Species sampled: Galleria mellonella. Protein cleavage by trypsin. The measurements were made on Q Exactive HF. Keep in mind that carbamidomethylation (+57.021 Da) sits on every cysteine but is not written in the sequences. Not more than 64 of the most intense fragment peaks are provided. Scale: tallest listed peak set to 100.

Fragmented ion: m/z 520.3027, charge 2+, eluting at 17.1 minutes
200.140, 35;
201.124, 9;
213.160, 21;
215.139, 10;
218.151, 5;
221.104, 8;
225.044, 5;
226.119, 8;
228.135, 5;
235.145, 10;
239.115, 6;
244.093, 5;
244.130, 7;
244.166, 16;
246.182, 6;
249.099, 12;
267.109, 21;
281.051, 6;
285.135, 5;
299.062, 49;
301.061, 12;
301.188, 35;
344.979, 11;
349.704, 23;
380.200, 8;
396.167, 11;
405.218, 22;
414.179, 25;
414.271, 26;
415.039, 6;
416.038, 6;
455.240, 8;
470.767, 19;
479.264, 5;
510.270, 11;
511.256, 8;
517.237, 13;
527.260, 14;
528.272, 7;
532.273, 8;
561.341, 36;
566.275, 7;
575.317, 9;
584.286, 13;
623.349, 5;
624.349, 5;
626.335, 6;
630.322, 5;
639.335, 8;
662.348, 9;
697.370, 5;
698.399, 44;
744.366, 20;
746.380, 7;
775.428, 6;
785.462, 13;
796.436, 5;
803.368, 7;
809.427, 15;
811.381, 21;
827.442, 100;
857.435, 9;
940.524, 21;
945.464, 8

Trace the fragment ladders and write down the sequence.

Neutral precursor mass: 1038.591 Da, from m/z 520.3027 at charge 2+.

Start at 19.018 (water plus a proton) and follow the y series from the C-terminus:
y2 244.166: +225.148 = a mass that would fit K + P
y3 301.188: +57.022 = G
y4 414.271: +113.083 = L/I
y5 561.341: +147.070 = F
y6 698.399: +137.058 = H
y7 827.442: +129.043 = E
y8 940.524: +113.082 = L/I
Last y ion to whole peptide (MH+): 99.07 = V

The b ions, taken from the N-terminus, build up from a proton (1.007):
b2 213.160: +212.153 = a mass that would fit L/I + V
b4 479.264: +266.104 = a mass that would fit E + H
b5 626.335: +147.071 = F
b7 796.436: +170.101 = a mass that would fit A + V, or G + L/I
Remainder from the last b ion to MH+ minus water: 225.15 = a mass that would fit K + P

So far the sequence reads VLEHFLG[gap 225.148], with masses in place of the unread parts. L stands for leucine or isoleucine, which have the same mass.

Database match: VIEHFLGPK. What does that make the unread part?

225.148 = PK (calculated 225.148)
The peptide's calculated mass is 1038.586 Da.

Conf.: almost certain, 99%
Ions assigned: 827.44 is y7 | 698.40 is y6 | 561.34 is y5 | 301.19 is y3 | 414.27 is y4 | 414.18 is internal EHF | 349.70 is y6++ | 405.22 is y7-H2O++ | 213.16 is b2 | 940.52 is y8 | 267.11 is internal EH | 470.77 is y8++ | 244.17 is y2 | 809.43 is y7-H2O | 527.26 is internal IEHF | 249.10 is internal EH-H2O | 396.17 is internal EHF-H2O | 455.24 is internal HFLG | 239.12 is internal EH-CO | 626.34 is b5 | 479.26 is b4 | 796.44 is b7 | 285.14 is internal HF